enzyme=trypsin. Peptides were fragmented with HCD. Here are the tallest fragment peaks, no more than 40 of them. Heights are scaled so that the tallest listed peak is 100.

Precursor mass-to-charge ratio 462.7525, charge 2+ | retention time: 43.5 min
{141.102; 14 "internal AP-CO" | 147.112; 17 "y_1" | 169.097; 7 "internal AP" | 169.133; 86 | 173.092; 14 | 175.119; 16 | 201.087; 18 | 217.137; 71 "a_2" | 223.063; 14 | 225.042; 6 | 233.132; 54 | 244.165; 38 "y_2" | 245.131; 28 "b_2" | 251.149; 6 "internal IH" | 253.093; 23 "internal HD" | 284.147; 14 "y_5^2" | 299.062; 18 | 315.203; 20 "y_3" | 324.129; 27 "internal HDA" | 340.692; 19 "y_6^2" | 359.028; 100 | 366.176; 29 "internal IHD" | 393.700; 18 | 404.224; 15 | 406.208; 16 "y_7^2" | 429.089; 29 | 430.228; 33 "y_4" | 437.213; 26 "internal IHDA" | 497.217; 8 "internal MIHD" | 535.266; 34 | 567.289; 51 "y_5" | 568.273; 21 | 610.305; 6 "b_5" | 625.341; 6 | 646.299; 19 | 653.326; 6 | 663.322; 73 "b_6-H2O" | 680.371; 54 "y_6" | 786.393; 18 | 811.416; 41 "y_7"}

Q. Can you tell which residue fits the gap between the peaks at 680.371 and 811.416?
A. Between the peaks lies a gap of 131.045, matching methionine (M), for which the residue mass is 131.040.

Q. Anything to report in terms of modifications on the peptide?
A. No, there is none to report.

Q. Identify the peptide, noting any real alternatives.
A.
1. IMIHDAPK	0.99

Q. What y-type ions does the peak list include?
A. y1, y2, y3, y4, y5, y6 and y7.

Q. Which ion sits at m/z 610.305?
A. Identity of m/z 610.305: b_5 - the first 5 residues (IMIHD), charge 1+.

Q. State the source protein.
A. STAS domain-containing protein (B9G79_05815, A0A1Z3N6N0, Bdellovibrio bacteriovorus), residues 72 to 79.